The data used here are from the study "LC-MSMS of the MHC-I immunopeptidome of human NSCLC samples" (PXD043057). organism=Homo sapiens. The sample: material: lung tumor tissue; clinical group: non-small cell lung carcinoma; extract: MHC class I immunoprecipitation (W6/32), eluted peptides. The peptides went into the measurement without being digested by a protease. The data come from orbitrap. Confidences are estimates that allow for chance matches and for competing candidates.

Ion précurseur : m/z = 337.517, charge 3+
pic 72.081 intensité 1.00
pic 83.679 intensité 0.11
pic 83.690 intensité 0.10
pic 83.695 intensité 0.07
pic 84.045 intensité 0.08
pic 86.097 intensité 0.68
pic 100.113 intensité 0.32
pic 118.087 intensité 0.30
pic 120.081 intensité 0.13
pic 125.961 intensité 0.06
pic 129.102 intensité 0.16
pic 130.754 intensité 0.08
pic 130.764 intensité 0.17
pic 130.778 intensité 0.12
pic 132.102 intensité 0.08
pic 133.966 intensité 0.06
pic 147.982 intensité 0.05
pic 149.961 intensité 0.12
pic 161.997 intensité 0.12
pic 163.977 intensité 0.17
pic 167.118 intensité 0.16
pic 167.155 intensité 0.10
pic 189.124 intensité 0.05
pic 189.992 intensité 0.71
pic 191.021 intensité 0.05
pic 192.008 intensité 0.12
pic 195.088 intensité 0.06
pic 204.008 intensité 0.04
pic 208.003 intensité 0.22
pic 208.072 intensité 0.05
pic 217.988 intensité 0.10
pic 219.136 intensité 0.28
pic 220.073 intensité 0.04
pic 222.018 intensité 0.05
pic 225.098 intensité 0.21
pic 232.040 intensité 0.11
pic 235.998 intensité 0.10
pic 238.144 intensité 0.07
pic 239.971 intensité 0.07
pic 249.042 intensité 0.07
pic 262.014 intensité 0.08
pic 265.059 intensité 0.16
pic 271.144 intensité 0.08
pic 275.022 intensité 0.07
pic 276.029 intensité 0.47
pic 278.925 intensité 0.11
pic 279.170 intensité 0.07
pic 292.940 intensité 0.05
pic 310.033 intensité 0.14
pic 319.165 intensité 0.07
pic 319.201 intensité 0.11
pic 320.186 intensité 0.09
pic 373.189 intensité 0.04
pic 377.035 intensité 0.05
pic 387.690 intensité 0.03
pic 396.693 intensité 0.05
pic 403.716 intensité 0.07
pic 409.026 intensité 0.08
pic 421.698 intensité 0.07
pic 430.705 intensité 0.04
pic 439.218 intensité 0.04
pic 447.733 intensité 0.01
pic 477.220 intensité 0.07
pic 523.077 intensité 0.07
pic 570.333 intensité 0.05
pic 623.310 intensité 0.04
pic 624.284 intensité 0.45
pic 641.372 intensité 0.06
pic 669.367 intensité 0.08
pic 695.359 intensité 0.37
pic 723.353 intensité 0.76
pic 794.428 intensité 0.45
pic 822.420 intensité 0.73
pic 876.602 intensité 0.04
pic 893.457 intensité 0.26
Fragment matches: 72.081 (immonium V) | 84.045 (immonium E-H2O) | 118.087 (y1) | 189.124 (y2) | 225.098 (b2) | 624.284 (b5) | 695.359 (a6) | 723.353 (b6) | 794.428 (a7) | 822.420 (b7) | 893.457 (b8)
Possible sequences:
  SHNERVVAV [secure]
Modified residues: none; Elemental formula: C42H71N15O14; Share of listed intensity explained: 39%; Backbone bonds with an ion: 5 of 8; Source protein: Echinoderm microtubule-associated protein-like 3 (EML3, Q32P44); Order not shown by the fragments: S1-H2, N3-R5